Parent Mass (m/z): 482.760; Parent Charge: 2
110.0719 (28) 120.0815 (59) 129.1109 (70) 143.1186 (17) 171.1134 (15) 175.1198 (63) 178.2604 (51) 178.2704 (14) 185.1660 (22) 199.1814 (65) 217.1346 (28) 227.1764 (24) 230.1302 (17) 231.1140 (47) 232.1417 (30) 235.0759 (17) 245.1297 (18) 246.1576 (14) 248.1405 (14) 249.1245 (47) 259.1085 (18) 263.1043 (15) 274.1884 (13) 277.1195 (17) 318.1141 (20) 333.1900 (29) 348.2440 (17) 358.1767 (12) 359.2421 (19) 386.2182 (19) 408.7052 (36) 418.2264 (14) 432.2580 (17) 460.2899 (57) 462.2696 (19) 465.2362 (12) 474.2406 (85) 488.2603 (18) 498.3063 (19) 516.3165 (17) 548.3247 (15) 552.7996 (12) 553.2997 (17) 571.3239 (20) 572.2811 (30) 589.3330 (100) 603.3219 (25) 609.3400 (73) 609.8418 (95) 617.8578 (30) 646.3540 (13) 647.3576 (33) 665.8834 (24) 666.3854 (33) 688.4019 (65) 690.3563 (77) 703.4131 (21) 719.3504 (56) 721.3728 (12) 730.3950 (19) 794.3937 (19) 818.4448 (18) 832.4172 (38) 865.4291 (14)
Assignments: 175.1198 (y1 +R) | 246.1576 (y2 +A) | 359.2421 (y3 +L) | 460.2899 (y4 +T) | 589.3330 (y5 +E) | 688.4019 (y6 +V) | 277.1195 (b2 +EF) | 571.3239 (y5-H2O) | 818.4448 (y7-NH3) | 259.1085 (b2-H2O) | 358.1767 (b3-H2O) | 249.1245 (a2) | 120.0815 (immonium F)
Best candidate: EFVETLAR
Confidence in the match: secure
PTMs: none
Formula: C43H69N11O14
Intensity explained: 26%
Bonds covered: 6 of 7
Observed mass: 963.505 Da
Residues whose order the peaks leave open: E1-F2

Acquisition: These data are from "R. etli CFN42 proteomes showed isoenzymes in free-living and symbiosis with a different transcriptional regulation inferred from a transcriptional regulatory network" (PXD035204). Sampled organism(s): Rhizobium etli CFN 42. Cells lysed in urea/CHAPS, reduced, alkylated with IAA, ethanol-precipitated, lysines chemically acetylated, trypsin-digested, SDC removed; nano-LC-MS/MS on Orbitrap, MaxQuant label-free identification. Sample details: strain: CFN42; material: bacteroids from root nodules; setting: symbiosis with Phaseolus vulgaris; time: 18 days post-inoculation. Proteolysis was carried out with trypsin. The measurements used LTQ as the mass spectrometer and HCD for fragmentation.